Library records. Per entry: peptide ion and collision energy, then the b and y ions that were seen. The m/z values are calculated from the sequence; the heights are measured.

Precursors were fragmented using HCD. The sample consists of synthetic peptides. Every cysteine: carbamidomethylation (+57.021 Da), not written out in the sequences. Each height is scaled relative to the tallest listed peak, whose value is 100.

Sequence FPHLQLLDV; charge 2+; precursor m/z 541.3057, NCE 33
118.086 57 y1+
233.113 100 y2+
312.169 13 b5++
346.197 17 y3+
368.711 9 b6++
382.187 20 b3+
495.271 17 b4+
623.330 65 b5+
736.414 99 b6+
849.498 34 b7+
964.525 34 b8+

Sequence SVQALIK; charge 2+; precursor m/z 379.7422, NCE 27
147.113 19 y1+
187.108 33 b2+
260.197 20 y2+
286.692 2 y5++
315.166 4 b3+
336.226 4 y6++
373.281 10 y3+
386.203 5 b4+
444.318 27 y4+
499.287 1 b5+
572.377 100 y5+
671.445 5 y6+

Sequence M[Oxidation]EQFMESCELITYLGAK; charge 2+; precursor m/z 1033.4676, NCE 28
147.113 11 y1+
275.171 67 y3+
277.085 17 b2+
388.255 45 y4+
405.144 59 b3+
551.319 34 y5+
552.212 19 b4+
652.366 100 y6+
683.253 15 b5+
765.451 52 y7+
812.295 19 b6+
878.535 13 y8+
1167.608 49 y10+
1254.640 82 y11+
1383.682 60 y12+
1514.723 21 y13+

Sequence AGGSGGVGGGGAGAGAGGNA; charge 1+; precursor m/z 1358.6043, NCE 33
129.066 4 b2+
186.087 15 b3+
204.098 15 y2+
261.119 10 y3+
273.119 9 b4+
318.141 28 y4+
330.141 10 b5+
387.162 15 b6+
389.178 25 y5+
446.199 100 y6+
486.231 35 b7+
517.237 38 y7+
543.252 14 b8+
574.258 99 y8+
600.274 21 b9+
645.295 35 y9+
657.295 31 b10+
702.317 33 y10+
714.317 29 b11+
759.338 27 y11+
785.354 45 b12+
816.359 28 y12+
842.375 38 b13+
873.381 53 y13+
913.412 32 b14+
970.434 20 b15+
972.449 7 y14+
1029.471 5 y15+
1041.471 14 b16+
1086.492 14 y16+
1098.492 7 b17+
1155.514 6 b18+

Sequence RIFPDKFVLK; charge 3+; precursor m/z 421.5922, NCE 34
147.113 100 y1+
260.197 58 y2+
270.192 38 b2+
359.265 20 y3+
375.231 22 y6++
417.261 83 b3+
452.756 22 b7++
502.290 12 b8++
506.334 20 y4+
514.314 5 b4+
629.341 63 b5+
634.429 5 y5+
749.456 8 y6+
757.436 27 b6+

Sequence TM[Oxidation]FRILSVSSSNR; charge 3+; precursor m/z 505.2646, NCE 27
175.119 4 y1+
249.090 7 b2+
275.633 5 y5++
276.634 3 b4++
289.162 1 y2+
325.167 1 y6++
333.176 5 b5++
389.718 9 b6++
425.225 3 y8++
433.234 12 b7++
463.226 30 y4+
482.768 2 b8++
526.284 1 b9++
550.258 100 y5+
552.260 7 b4+
559.817 2 y10++
633.352 44 y11++
649.326 18 y6+
665.344 15 b5+
706.869 10 y12++
736.358 30 y7+
778.428 9 b6+
849.442 2 y8+
865.460 32 b7+
964.528 9 b8+